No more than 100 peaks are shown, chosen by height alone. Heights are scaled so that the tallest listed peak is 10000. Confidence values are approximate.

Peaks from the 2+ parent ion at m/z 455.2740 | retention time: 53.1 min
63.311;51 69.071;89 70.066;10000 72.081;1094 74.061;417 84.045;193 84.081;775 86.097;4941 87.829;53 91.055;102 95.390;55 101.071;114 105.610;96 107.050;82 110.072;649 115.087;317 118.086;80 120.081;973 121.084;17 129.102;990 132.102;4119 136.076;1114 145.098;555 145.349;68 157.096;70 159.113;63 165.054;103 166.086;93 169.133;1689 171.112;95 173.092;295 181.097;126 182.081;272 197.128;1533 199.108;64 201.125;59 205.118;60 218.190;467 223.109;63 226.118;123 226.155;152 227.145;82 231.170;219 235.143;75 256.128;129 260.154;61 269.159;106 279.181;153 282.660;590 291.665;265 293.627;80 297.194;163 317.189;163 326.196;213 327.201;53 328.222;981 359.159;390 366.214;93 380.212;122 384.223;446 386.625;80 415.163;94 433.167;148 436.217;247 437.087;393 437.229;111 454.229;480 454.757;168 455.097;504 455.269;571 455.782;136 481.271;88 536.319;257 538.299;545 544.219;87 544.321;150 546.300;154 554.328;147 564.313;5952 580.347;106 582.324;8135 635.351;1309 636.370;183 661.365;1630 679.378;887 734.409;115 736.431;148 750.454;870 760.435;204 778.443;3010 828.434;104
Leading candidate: KPASPTPVI 0.99
PTMs: none
Formula: C42H72N10O12
Calculated monoisotopic mass: 908.5331 Da
Mass error: +0.4 ppm
Intensity explained: 78%
From protein: Coatomer subunit beta' (COPB2, P35606)
Residues: 856-864
Matched peaks: 70.07 = P immonium, 582.32 = b(6), 564.31 = b(6)-H2O, 86.10 = L/I immonium, 132.10 = y(1), 778.44 = b(8), 169.13 = PV-CO internal, 661.37 = b(7)-H2O, 197.13 = PV internal, 72.08 = V immonium, 328.22 = y(3), 679.38 = b(7), 750.45 = a(8), 84.08 = K-NH3 immonium, 282.66 = b(6)-H2O 2+, 454.23 = PASPT internal, 384.22 = b(4), 74.06 = T immonium, 291.67 = b(6) 2+, 231.17 = y(2), 760.44 = b(8)-H2O, 297.19 = b(3), 279.18 = b(3)-H2O, 226.16 = b(2), 554.33 = a(6), 256.13 = PAS internal, 181.10 = PT-H2O internal, 171.11 = PT-CO internal, 366.21 = b(4)-H2O, 481.27 = b(5), 199.11 = PT internal

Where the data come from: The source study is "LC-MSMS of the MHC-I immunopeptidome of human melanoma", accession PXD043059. Sample organism: Homo sapiens. Sample details: extract: MHC class I immunoprecipitated peptides. Proteolytic digestion was not part of the sample preparation. Acquisition was done on orbitrap.